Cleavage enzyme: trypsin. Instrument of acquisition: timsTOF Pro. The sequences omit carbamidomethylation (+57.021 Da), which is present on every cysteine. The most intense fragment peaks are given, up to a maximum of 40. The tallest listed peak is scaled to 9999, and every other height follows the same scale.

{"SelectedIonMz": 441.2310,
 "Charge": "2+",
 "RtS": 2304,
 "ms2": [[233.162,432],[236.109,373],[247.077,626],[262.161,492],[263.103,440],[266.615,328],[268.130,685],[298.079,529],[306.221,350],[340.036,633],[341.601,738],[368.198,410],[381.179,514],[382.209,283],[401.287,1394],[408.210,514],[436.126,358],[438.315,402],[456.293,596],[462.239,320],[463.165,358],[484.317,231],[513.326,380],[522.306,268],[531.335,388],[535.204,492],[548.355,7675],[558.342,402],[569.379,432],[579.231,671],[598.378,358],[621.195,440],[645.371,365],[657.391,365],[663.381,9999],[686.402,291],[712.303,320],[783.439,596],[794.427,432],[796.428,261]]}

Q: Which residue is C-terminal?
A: R, that is, arginine.

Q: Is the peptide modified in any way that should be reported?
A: No reportable modification.

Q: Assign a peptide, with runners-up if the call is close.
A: SMDFLLR
How sure: 99%

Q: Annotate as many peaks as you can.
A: [(401.287, "y3"), (548.355, "y4"), (663.381, "y5"), (794.427, "y6"), (531.335, "y4-NH3"), (645.371, "y5-H2O"), (463.165, "b4-H2O"), (247.077, "int(MD)"), (263.103, "int(DF)")]

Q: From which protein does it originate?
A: Fe-S cluster assembly ABC-type transport system, permease and ATPase components (CCNA_01374, A0A0H3C7S0), residues 186 to 192.